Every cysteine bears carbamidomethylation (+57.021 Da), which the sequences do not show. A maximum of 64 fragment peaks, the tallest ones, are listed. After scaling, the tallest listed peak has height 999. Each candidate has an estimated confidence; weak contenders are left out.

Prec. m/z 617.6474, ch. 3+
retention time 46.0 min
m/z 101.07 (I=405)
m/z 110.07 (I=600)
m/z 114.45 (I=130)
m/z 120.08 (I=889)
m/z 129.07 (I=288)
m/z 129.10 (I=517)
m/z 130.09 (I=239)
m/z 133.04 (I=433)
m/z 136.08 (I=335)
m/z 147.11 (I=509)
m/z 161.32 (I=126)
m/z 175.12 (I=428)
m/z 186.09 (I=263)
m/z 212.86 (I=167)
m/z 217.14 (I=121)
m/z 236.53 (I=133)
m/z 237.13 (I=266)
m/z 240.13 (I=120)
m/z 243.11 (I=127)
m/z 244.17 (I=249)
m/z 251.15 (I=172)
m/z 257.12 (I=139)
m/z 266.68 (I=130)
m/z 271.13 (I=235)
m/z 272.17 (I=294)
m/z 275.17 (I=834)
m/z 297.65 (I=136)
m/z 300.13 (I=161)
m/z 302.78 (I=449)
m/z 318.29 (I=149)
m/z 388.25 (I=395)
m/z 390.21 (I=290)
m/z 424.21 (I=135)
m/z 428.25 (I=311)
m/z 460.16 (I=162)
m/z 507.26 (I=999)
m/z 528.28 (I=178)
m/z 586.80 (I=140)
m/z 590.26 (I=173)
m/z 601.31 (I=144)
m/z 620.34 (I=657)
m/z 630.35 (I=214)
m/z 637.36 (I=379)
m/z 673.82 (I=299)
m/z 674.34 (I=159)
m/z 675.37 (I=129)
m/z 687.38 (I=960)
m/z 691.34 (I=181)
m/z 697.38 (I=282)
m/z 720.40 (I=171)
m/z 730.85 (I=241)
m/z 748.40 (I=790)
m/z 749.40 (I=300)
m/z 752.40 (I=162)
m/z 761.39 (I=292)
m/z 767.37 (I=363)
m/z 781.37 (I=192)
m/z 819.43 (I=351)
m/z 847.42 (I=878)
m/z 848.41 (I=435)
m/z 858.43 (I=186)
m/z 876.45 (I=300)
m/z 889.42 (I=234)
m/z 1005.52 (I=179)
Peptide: (fo)-EIVHIQAGQCGNQIGAK, possible, 45%; else (fo)-EIVHLQAGQCGNQIGAK, possible, 45%
The sequence fits with Ile and with Leu.
Peak labels (top candidate): b4 (507.26) | y7 (687.38) | y8 (847.42) | y3 (275.17) | b6 (748.40) | b5 (620.34) | immonium H (110.07) | y1-H2O (129.10) | y1 (147.11) | immonium C(cam) (133.04) | immonium Q (101.07) | y4 (388.25) | b7 (819.43) | b8 (876.45) | y1-NH3 (130.09) | b2 (271.13) | y6 (630.35) | a6 (720.40) | internal QCGN (460.16) | internal GNQ (300.13) | internal QAG (257.12) | y8 2+ (424.21)

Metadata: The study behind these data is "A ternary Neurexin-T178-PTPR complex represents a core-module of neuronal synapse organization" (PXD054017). The study covers Mus musculus and Rattus norvegicus. Cleaved with trypsin. Frag. method: HCD.